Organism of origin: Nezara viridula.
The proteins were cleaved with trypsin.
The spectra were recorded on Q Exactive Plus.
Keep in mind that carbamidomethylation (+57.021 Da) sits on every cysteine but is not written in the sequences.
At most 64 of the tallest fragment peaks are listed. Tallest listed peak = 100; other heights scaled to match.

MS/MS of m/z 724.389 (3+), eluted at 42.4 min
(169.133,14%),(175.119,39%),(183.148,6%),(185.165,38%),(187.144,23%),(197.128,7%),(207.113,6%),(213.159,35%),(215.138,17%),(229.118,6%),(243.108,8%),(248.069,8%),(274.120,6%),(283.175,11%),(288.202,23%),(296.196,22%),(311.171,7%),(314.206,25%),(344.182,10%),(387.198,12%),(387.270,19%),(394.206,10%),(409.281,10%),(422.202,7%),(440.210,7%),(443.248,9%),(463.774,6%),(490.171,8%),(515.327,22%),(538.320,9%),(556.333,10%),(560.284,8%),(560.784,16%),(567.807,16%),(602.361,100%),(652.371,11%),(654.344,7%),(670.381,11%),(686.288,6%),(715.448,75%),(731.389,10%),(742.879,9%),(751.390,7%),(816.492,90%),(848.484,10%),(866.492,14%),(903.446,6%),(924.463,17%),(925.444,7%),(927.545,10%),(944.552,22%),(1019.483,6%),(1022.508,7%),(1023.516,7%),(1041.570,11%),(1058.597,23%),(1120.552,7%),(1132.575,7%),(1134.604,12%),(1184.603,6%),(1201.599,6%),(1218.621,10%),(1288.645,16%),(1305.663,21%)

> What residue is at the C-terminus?
Arginine (R).

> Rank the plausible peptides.
1) VLTLEGGPVSCNQTLSQVIR [0.99]

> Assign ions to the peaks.
- y1, 175.119
- y2, 288.202
- y3, 387.270
- y4, 515.327
- y5, 602.361
- y6, 715.448
- y7, 816.492
- y8, 944.552
- y9, 1058.597
- y10, 1218.621
- y11, 1305.663
- y13^2+, 751.390
- b2, 213.159
- b3, 314.206
- b5, 556.333
- b7, 670.381
- b9, 866.492
- y8-H2O^2+, 463.774
- y9-NH3, 1041.570
- y10-NH3, 1201.599
- y13-NH3^2+, 742.879
- b3-H2O, 296.196
- b4-H2O, 409.281
- b5-H2O, 538.320
- b7-H2O, 652.371
- b9-H2O, 848.484
- a2, 185.165
- internal-PV-CO, 169.133
- internal-LT-CO, 187.144
- internal-PV, 197.128
- internal-LT, 215.138
- internal-NQ, 243.108
- internal-SC, 248.069
- internal-GGPV, 311.171
- internal-TLE, 344.182
- internal-SCNQ, 490.171
- internal-PVSCNQ, 686.288

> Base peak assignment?
m/z 602.361, ion y5, the last 5 residues (SQVIR), charge 1+.

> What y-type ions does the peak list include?
y1, y2, y3, y4, y5, y6, y7, y8, y9, y10, y11 and y13.